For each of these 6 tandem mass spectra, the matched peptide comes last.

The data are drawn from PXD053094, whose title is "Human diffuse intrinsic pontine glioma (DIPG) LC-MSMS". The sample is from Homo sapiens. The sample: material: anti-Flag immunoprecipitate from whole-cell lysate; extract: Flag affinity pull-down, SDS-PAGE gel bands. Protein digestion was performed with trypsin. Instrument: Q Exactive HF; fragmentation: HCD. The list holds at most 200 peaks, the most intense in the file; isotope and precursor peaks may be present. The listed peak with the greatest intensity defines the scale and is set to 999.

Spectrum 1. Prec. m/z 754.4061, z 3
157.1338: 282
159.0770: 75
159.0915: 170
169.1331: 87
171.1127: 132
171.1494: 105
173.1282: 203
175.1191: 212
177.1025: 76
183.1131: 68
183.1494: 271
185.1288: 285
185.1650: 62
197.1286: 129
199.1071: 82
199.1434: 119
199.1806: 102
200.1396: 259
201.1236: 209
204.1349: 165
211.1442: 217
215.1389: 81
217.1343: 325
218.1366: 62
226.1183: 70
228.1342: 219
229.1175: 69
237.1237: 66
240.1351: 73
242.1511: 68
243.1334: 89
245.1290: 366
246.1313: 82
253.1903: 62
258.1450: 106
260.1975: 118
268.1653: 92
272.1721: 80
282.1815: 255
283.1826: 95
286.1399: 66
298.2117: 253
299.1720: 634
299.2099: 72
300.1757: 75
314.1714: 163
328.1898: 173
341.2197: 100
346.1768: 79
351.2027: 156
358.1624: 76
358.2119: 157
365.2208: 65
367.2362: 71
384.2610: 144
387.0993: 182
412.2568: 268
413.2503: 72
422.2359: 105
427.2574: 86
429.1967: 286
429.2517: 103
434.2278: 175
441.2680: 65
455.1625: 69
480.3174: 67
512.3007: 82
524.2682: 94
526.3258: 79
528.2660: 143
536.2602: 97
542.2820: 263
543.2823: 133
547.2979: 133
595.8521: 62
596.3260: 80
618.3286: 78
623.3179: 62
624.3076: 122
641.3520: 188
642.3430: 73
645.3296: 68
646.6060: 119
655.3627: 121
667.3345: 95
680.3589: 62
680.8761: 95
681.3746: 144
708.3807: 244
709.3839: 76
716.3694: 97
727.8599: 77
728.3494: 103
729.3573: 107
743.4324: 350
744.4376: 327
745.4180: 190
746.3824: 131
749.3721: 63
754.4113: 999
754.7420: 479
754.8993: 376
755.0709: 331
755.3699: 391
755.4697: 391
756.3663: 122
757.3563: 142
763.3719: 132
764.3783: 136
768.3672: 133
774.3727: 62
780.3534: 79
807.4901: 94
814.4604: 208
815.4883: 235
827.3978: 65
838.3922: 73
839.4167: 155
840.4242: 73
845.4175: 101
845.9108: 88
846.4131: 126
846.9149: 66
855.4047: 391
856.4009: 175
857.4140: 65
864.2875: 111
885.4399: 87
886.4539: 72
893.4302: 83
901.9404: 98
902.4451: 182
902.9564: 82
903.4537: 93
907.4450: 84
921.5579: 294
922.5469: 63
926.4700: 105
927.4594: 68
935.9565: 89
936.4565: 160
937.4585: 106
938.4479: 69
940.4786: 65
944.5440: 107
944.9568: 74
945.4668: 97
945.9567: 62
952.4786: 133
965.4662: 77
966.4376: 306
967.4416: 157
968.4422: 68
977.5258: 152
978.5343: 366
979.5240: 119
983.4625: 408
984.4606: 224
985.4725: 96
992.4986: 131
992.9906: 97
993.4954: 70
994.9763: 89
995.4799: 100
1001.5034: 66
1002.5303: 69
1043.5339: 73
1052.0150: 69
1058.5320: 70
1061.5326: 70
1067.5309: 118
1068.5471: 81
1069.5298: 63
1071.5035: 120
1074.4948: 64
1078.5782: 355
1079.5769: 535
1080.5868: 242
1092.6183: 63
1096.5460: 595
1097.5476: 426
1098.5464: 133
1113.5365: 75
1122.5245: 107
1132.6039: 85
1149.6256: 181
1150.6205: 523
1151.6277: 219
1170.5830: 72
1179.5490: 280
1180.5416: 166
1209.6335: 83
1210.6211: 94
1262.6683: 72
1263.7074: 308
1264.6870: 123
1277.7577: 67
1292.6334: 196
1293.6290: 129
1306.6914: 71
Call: EREENVKADVFHAYLSLLK
Posterior probability: 90%
Next best: none close
PTMs: none | Precursor error: +5.0 ppm
Explained peaks:
y2: 260.20
y7: 807.49
y8: 944.54
y10^2: 595.85
b6: 757.36
b7: 885.44
b9: 1071.50
b9^2: 536.26
b10: 1170.58
b12^2: 727.86
b13^2: 763.37
b16^2: 944.96
b17^2: 1001.50
y12-17^2: 680.36
y17-18^2: 979.52
b7-18^2: 434.23
b16-18^2: 935.96
b16-17^2: 936.46
b17-18^2: 992.50
b16^2 isotope: 945.47

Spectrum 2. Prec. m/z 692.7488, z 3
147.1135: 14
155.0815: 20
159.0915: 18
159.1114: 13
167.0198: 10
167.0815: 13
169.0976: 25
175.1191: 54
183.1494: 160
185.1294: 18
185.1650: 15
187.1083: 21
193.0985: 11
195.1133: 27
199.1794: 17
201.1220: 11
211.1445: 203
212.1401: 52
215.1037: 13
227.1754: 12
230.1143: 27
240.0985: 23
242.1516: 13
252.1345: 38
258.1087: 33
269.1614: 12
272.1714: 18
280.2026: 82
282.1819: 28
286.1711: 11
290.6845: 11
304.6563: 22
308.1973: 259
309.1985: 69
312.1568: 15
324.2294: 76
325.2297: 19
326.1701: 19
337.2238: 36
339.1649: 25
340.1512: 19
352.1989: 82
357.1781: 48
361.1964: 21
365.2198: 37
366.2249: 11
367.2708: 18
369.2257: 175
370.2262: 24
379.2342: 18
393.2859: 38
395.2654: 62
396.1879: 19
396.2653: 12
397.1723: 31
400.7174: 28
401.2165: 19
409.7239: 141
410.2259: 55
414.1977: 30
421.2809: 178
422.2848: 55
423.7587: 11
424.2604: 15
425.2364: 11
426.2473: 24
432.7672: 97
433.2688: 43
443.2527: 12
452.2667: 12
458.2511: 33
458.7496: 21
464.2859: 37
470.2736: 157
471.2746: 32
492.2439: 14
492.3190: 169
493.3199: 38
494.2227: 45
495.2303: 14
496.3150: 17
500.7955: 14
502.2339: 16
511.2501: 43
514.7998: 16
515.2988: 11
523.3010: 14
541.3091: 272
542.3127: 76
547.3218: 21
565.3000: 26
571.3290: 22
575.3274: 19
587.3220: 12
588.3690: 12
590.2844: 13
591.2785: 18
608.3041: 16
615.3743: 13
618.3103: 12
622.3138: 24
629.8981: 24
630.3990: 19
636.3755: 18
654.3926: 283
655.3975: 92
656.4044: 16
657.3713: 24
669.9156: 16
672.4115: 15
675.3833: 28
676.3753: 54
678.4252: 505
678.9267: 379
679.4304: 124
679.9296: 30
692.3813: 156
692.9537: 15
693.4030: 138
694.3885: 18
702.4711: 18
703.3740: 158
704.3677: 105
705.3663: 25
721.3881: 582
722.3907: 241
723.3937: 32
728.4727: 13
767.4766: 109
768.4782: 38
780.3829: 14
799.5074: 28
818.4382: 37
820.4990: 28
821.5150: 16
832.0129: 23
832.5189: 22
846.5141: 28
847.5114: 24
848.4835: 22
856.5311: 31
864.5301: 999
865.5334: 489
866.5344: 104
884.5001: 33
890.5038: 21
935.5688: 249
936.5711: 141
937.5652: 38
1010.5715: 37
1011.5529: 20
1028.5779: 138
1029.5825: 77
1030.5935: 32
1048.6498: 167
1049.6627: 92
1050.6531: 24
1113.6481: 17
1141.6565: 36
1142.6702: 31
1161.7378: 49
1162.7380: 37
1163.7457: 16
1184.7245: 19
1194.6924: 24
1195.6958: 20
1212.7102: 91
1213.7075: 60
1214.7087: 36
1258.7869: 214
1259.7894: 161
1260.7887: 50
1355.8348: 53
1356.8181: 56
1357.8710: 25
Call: QEVGPPLPPLLAPLIATPPR
Posterior probability: 99%
Next best: none close
PTMs: none | Precursor error: +4.9 ppm
Explained peaks:
y1: 175.12
y2: 272.17
y3: 369.23
y4: 470.27
y5: 541.31
y6: 654.39
y7: 767.48
y8: 864.53
y8^2: 432.77
y9: 935.57
y10: 1048.65
y11: 1161.74
y12: 1258.79
y12^2: 629.90
y13: 1355.83
y13^2: 678.43
y16^2: 832.01
b2: 258.11
b3: 357.18
b4: 414.20
b5: 511.25
b6: 608.30
b7: 721.39
b8: 818.44
b10: 1028.58
b11: 1141.66
b12: 1212.71
y3-17: 352.20
y4-18: 452.27
y5-18: 523.30
y6-18: 636.38
y8-18: 846.51
y8-18^2: 423.76
y8-17^2: 424.26
y13-17^2: 669.92
b2-18: 240.10
b3-18: 339.16
b3-17: 340.15
b4-18: 396.19
b4-17: 397.17
b5-17: 494.22
b6-17: 591.28
b7-18: 703.37
b7-17: 704.37
b10-18: 1010.57
b10-17: 1011.55
b12-18: 1194.69
a2: 230.11
int. GP: 155.08
int. AP: 169.10
int. PL-28: 183.15
int. LA: 185.13
int. PP: 195.11
int. LL-28: 199.18
int. PL: 211.14
int. LL: 227.18
int. GPP: 252.13
int. LAP: 282.18
int. PPL: 308.20
int. PLL: 324.23
int. GPPL: 365.22
int. PLLA: 395.27
int. LPPL: 421.28
int. PPLLA: 492.32
int. PLIAT: 496.32
int. PPL isotope: 309.20
int. PLL isotope: 325.23
int. GPPL isotope: 366.22
y3 isotope: 370.23
int. PLLA isotope: 396.27
int. LPPL isotope: 422.28
y8^2 isotope: 433.27
y4 isotope: 471.27
int. PPLLA isotope: 493.32
b5-17 isotope: 495.23
y5 isotope: 542.31
y12^2 isotope: 630.40
y6 isotope: 655.40
y6 2nd isotope: 656.40
y13^2 isotope: 678.93
y13^2 2nd isotope: 679.43
y13^2 3rd isotope: 679.93
b7-17 isotope: 705.37
b7 isotope: 722.39
b7 2nd isotope: 723.39
y7 isotope: 768.48
y16^2 isotope: 832.52
y8-18 isotope: 847.51
y8 isotope: 865.53
y8 2nd isotope: 866.53
y9 isotope: 936.57
b10 isotope: 1029.58
b10 2nd isotope: 1030.59
y11 isotope: 1162.74
y11 2nd isotope: 1163.75
b12-18 isotope: 1195.70
b12 isotope: 1213.71
b12 2nd isotope: 1214.71
y12 isotope: 1259.79
y12 2nd isotope: 1260.79

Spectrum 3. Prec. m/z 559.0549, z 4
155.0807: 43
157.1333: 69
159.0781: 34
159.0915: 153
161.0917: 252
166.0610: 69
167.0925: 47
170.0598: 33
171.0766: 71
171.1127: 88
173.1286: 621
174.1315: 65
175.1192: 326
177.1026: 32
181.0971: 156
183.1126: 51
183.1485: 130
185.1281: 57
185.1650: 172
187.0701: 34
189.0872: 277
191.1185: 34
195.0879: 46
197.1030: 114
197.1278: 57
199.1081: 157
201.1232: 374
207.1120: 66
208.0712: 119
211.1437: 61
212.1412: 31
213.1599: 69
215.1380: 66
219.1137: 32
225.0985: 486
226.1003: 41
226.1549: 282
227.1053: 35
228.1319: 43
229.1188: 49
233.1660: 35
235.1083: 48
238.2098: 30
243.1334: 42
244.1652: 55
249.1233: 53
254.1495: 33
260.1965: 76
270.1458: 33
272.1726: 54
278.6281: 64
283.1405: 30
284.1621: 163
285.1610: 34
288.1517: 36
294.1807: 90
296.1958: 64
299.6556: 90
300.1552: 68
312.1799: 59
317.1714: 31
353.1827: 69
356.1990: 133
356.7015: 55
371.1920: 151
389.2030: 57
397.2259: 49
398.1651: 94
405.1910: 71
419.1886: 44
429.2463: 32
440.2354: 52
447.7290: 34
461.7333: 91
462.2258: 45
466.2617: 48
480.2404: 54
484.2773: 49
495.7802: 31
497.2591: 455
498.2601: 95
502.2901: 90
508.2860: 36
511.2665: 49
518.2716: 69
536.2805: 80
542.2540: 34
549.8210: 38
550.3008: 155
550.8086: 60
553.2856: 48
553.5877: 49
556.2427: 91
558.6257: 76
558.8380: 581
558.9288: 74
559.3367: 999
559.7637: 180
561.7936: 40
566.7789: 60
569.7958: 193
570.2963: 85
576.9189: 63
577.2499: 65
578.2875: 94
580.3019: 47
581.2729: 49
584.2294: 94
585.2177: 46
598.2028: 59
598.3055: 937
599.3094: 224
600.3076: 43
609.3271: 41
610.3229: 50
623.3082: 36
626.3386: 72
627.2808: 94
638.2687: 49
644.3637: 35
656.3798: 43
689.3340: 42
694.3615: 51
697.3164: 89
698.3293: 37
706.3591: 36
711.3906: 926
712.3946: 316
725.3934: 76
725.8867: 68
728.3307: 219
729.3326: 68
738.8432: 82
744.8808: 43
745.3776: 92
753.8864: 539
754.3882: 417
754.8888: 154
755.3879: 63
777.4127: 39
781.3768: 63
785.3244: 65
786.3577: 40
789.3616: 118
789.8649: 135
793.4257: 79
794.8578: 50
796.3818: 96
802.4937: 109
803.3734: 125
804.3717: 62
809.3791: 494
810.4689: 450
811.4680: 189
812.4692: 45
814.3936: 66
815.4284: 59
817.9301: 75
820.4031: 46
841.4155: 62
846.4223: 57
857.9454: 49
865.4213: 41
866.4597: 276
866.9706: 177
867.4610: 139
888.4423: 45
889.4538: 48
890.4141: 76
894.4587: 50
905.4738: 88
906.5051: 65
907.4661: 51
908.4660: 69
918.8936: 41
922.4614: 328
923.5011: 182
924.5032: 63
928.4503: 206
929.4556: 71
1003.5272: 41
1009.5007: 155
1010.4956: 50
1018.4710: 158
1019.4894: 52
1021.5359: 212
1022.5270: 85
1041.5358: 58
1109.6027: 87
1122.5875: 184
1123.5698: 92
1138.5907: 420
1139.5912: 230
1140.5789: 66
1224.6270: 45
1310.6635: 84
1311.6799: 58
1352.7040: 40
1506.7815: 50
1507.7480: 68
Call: TSISIPKPGQDGEIVITGQHR
Posterior probability: 99%
Next best: none close
PTMs: none | Precursor error: +1.9 ppm
Explained peaks:
y1: 175.12
y2: 312.18
y3: 440.24
y4: 497.26
y5: 598.31
y5^2: 299.66
y6: 711.39
y6^2: 356.20
y7: 810.47
y10: 1109.60
y11: 1224.63
y12: 1352.70
y14: 1506.78
y14^2: 753.89
y15^2: 817.93
y16^2: 866.46
b2: 189.09
b4: 389.20
b5: 502.29
b13: 1310.66
y5-18: 580.30
y5-17: 581.27
y6-17: 694.36
y7-17: 793.43
y7-17^2: 397.23
y8-17: 906.51
y14-18^2: 744.88
y14-17^2: 745.38
y16-17^2: 857.95
b2-18: 171.08
b3-18: 284.16
b4-18: 371.19
b5-18: 484.28
b20-17^2: 1021.54
a2: 161.09
int. PGQ: 283.14
int. GEI: 300.16
int. PGQD: 398.17
int. PKPGQ: 508.29
int. PGQDGE: 584.23
y6^2 isotope: 356.70
y4 isotope: 498.26
y5 isotope: 599.31
y5 2nd isotope: 600.31
y6 isotope: 712.39
y14^2 isotope: 754.39
y14^2 2nd isotope: 754.89
y14^2 3rd isotope: 755.39
y7 isotope: 811.47
y7 2nd isotope: 812.47

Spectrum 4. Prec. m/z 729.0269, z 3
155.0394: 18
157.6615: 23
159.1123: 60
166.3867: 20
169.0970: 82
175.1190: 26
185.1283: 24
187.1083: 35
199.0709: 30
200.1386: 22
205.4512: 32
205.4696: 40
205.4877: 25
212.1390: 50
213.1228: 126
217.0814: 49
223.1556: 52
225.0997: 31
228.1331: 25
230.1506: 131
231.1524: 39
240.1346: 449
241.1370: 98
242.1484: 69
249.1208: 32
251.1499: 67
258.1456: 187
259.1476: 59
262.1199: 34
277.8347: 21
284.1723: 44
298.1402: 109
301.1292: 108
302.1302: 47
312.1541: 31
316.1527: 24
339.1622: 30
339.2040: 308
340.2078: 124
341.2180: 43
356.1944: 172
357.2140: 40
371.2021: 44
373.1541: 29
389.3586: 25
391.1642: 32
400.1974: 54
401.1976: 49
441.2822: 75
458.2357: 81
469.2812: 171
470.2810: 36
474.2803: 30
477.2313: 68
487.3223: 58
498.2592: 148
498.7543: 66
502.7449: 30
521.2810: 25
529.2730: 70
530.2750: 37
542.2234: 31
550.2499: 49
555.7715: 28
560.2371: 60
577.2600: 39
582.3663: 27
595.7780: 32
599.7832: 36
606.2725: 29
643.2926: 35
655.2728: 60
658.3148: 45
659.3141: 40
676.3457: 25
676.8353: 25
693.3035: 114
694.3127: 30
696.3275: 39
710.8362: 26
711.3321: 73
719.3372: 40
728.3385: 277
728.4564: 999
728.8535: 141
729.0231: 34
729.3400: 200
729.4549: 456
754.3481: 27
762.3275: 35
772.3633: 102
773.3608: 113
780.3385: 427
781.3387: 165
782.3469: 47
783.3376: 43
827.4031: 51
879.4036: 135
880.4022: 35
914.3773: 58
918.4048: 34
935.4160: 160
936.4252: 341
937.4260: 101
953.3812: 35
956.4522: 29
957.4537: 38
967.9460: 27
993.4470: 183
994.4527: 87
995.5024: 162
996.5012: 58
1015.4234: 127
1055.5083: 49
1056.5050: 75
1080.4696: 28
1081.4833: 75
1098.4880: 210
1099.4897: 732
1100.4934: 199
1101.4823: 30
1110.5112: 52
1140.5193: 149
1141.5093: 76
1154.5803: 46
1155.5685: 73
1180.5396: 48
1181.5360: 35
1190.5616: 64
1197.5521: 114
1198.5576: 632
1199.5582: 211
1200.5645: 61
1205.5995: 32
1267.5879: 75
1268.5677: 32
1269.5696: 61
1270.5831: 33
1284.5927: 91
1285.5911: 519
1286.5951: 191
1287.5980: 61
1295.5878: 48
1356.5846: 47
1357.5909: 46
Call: HISHQTSVNADPASHEIWR
Posterior probability: 90%
Next best: none close
PTMs: none | Precursor error: +5.9 ppm
Explained peaks:
y1: 175.12
y3: 474.28
y6: 827.40
y8: 995.50
y8^2: 498.26
y9: 1110.51
y9^2: 555.77
y11: 1295.59
y17^2: 967.95
b2: 251.15
b9^2: 502.74
b11: 1190.56
b11^2: 595.78
b7-18: 773.36
b12-18: 1269.57
a2: 223.16
precursor^3: 729.02
y8 isotope: 996.50
b12-18 isotope: 1270.58

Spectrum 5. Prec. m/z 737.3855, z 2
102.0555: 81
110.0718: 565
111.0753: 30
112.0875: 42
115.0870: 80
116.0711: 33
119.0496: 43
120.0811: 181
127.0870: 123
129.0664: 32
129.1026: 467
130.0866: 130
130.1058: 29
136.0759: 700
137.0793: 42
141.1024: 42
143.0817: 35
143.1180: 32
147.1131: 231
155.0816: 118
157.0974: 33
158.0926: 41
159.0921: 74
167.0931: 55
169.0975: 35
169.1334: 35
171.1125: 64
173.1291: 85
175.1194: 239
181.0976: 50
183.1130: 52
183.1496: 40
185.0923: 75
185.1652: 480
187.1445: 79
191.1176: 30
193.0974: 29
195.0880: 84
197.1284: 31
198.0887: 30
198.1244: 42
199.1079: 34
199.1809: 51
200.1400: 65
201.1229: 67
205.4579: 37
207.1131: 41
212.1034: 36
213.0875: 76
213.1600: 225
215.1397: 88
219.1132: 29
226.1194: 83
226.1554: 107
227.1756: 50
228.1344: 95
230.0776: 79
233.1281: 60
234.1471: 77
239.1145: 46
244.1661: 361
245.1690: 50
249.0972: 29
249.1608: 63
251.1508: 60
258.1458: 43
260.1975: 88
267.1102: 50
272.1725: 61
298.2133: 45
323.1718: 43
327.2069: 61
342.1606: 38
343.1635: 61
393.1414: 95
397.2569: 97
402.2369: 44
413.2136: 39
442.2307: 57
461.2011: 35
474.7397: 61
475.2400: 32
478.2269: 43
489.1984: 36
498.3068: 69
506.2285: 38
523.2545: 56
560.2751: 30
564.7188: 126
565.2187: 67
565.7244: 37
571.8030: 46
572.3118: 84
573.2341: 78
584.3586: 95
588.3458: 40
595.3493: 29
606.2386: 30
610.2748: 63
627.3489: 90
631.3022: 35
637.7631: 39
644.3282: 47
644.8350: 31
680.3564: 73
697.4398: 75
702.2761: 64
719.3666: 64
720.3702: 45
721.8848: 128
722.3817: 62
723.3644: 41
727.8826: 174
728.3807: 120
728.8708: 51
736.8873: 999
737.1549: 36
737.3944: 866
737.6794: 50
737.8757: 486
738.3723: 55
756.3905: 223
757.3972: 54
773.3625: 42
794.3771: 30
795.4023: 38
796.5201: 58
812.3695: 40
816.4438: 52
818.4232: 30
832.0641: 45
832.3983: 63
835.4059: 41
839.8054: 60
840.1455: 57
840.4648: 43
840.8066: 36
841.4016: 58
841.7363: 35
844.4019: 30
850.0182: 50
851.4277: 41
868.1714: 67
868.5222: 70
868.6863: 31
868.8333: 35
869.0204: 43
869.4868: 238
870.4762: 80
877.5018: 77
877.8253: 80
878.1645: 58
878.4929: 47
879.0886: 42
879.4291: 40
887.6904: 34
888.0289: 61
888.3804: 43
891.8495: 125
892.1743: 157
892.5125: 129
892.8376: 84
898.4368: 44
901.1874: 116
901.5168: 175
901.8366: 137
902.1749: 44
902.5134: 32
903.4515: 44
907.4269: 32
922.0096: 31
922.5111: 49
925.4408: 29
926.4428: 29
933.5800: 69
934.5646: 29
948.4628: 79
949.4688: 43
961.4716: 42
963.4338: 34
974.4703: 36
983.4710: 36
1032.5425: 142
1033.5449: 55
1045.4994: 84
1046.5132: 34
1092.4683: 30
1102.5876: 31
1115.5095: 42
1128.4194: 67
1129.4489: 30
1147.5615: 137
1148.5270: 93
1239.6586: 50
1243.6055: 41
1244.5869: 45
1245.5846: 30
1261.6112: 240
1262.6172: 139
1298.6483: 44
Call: VLNDYLEETHLK
Posterior probability: 99%
Next best: none close
PTMs: none | Precursor error: +3.6 ppm
Explained peaks:
y1: 147.11
y2: 260.20
y3: 397.26
y4: 498.31
y5: 627.35
y6: 756.39
y8: 1032.54
y9: 1147.56
y10: 1261.61
y10^2: 631.30
b2: 213.16
b3: 327.21
b4: 442.23
y1-18: 129.10
y1-17: 130.09
y10-18: 1243.61
y10-17: 1244.59
a2: 185.17
precursor-17^2: 728.87
int. LND: 343.16
int. NDY: 393.14
int. LNDY: 506.23
immonium E: 102.06
immonium H: 110.07
immonium Y: 136.08
immonium H isotope: 111.08
y1-18 isotope: 130.11
immonium Y isotope: 137.08
y6 isotope: 757.40
y8 isotope: 1033.54
y10-17 isotope: 1245.58
y10 isotope: 1262.62

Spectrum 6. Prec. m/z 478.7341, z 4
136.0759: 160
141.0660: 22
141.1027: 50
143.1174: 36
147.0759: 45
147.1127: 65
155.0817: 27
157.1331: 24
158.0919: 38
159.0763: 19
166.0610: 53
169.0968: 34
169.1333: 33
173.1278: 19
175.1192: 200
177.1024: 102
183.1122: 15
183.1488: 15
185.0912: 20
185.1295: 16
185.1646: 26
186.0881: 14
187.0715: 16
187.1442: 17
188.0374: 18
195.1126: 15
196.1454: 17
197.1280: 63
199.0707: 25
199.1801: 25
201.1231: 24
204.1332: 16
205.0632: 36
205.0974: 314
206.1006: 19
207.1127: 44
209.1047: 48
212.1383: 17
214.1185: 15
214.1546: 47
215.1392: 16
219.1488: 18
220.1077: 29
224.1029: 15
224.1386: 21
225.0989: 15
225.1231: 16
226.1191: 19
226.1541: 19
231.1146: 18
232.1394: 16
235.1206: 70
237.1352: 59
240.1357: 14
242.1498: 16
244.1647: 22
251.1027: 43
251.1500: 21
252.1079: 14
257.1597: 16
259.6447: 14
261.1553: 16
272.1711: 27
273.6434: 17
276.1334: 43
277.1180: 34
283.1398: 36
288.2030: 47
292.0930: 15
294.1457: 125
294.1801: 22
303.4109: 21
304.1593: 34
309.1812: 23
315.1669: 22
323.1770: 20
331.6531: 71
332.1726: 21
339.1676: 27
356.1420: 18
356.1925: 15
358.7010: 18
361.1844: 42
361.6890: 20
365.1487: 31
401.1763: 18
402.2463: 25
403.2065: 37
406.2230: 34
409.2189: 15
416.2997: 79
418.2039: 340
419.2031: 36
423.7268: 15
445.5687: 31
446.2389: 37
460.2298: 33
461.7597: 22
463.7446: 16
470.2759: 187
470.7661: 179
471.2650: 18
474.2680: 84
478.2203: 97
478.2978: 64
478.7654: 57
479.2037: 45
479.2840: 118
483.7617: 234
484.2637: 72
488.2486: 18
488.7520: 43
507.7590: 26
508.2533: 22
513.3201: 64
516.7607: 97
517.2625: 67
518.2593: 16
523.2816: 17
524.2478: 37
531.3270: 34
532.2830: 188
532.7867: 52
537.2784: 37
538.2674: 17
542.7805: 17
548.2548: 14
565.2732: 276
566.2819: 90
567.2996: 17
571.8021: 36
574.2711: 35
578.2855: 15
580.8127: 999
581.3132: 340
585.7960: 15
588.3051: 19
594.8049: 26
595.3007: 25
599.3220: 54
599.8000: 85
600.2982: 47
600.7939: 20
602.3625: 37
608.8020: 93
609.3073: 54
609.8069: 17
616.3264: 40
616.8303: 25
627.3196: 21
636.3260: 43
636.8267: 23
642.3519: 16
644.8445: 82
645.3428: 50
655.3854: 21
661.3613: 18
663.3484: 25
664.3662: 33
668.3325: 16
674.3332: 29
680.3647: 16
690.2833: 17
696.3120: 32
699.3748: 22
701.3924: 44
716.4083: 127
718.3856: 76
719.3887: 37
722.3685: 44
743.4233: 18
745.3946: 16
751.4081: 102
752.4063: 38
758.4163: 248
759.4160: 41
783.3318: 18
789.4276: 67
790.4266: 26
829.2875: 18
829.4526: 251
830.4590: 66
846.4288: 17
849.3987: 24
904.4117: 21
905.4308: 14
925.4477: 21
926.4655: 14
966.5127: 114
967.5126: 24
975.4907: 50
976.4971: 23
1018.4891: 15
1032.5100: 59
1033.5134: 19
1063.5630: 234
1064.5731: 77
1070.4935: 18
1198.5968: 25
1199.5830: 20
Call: KSDRPVYEGPSMFGGER
Posterior probability: 99%
Next best: none close
PTMs: none | Precursor error: +6.7 ppm
Explained peaks:
y1: 175.12
y2: 304.16
y3: 361.18
y4: 418.20
y5: 565.27
y5^2: 283.14
y6: 696.31
b7^2: 423.73
b8: 975.49
b8^2: 488.25
b9: 1032.51
b9^2: 516.76
b11^2: 608.80
y1-17: 158.09
y4-17: 401.18
b9-18^2: 507.76
b11-18: 1198.60
b11-17: 1199.58
b11-18^2: 599.80
immonium Y: 136.08
y4 isotope: 419.20
b9^2 isotope: 517.26
y5 isotope: 566.28
b11-18^2 isotope: 600.30
b11^2 isotope: 609.31
b11^2 2nd isotope: 609.81
b8 isotope: 976.50
b9 isotope: 1033.51